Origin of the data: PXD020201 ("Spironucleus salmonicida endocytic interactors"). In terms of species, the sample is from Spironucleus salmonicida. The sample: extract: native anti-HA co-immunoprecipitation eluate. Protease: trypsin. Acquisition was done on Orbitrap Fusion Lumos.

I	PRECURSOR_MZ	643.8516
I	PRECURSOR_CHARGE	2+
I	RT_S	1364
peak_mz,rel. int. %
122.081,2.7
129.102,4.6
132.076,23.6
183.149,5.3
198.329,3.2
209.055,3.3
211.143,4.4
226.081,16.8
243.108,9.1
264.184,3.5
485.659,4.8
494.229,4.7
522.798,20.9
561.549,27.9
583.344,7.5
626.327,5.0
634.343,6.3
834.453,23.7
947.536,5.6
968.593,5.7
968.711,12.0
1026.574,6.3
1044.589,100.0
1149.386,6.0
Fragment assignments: y10 1044.589, y8 834.453, y10++ 522.798, b2-NH3 226.081, b2 243.108, int(PISITA) 583.344, y6 634.343, y10-H2O 1026.574, y9 947.536, int(PI-CO) 183.149, y1-H2O 129.102, int(PI) 211.143
Sequences that fit:
- NQPISITAVSEK: 90%
Chemical formula: C55H95N15O20 | Intensity explained: 67% | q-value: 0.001 | From protein: WD40 repeat protein (SS50377_10464, V6M747) | Position in protein: 139-150 | Protein's organism: Spironucleus salmonicida | Stretches of unproven order: N1-Q2, S5-I6, T7-K12